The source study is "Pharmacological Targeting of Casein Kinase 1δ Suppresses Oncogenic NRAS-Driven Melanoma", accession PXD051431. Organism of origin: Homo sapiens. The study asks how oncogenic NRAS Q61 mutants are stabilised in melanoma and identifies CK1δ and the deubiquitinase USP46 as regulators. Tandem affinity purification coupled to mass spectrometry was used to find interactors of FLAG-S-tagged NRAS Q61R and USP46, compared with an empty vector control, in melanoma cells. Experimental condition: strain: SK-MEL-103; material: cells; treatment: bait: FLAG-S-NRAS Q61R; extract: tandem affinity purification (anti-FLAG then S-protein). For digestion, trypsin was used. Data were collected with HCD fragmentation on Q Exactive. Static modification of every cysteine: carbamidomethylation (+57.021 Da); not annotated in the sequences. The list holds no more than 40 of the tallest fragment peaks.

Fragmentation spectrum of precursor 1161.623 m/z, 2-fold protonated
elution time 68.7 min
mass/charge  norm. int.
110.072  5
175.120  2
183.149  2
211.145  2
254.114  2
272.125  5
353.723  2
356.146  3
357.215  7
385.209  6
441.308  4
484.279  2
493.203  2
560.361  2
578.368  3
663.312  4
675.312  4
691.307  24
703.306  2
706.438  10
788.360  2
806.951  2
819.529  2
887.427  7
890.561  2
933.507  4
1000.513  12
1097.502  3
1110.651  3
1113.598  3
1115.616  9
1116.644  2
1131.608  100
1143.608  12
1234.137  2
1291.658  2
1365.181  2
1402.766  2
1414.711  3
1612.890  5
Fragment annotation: 175.120: y1 +R, 706.438: y6, 819.529: y7 +L, 890.561: y8 +A, 1110.651: y10 +GY, 1402.766: y12 +YE, 1612.890: y14 +PI, 806.951: y14^2, 272.125: b3 +DGV, 254.114: b3-H2O, 110.072: Imm-H
Peptide call: DGVTHTVPIYEGYALPHAILR
ID confidence: highly likely
Other candidates: none close
Intensity explained: 15%; Precursor neutral mass: 2321.231 Da; Cleavage: one end was not made by the enzyme; Order not shown by the fragments: D1-V3, T4-V7, P8-I9, Y10-E11, G12-Y13, P16-L20